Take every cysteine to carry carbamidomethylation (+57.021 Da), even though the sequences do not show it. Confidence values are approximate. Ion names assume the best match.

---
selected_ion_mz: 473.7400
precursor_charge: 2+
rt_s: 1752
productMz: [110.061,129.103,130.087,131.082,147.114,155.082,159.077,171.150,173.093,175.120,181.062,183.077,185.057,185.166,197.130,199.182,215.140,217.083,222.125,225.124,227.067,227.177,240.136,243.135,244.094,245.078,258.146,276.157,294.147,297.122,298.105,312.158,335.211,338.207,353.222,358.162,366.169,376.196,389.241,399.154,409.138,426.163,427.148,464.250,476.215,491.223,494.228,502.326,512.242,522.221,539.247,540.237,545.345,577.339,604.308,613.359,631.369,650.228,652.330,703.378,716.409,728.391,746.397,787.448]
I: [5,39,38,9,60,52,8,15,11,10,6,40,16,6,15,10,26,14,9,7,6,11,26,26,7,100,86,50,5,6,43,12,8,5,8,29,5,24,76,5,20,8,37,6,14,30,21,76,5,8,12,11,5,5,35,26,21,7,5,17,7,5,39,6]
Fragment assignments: 147.114 y1 +K, 276.157 y2 +E, 389.241 y3 +L, 502.326 y4 +L, 631.369 y5 +E, 746.397 y6 +D, 129.103 y1-H2O, 130.087 y1-NH3, 258.146 y2-H2O, 613.359 y5-H2O, 728.391 y6-H2O, 183.077 b2-H2O, 298.105 b3-H2O, 427.148 b4-H2O, 540.237 b5-H2O, 173.093 a2, 199.182 int LL-CO, 215.140 int EL-CO, 217.083 int DE-CO, 225.124 int EL-H2O, 227.067 int DE-H2O, 227.177 int LL, 243.135 int EL, 245.078 int DE, 358.162 int DEL
Sequences that fit:
- Q[+0.9840]ADELLEK | 60%
- QADELLEK selected as M+1 | 35%
Taxon: Homo sapiens
Observed mass: 945.465 Da

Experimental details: The analysed material came from Homo sapiens. The proteins underwent trypsin digestion. Fragment ions were generated by HCD.